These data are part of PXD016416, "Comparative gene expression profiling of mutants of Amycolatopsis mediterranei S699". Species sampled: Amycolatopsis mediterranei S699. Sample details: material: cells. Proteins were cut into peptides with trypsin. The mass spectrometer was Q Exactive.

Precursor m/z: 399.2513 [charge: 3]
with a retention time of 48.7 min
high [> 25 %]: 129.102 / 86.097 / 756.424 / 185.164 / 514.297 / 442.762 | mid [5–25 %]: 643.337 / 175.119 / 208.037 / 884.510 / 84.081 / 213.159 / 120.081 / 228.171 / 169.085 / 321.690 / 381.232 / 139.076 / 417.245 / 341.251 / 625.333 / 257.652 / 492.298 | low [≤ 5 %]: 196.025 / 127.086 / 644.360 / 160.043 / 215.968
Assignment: VIVKLEPLER (confidence 99%)
PTMs: none
Elemental formula: C55H98N14O15
Matched intensity: 71%
Bonds covered: 7 of 9
Protein's organism: Amycolatopsis mediterranei
Residues the ladder does not order: V1-I2, L8-E9
Annotation: 84.081 is imm K-NH3; 86.097 is imm L/I; 175.119 is y1+; 185.164 is a2+; 213.159 is b2+; 228.171 is int VK; 257.652 is y4++; 341.251 is int IVK; 417.245 is y3+; 442.762 is y7++; 492.298 is y8++; 514.297 is y4+; 625.333 is y5-H2O+; 643.337 is y5+; 756.424 is y6+; 884.510 is y7+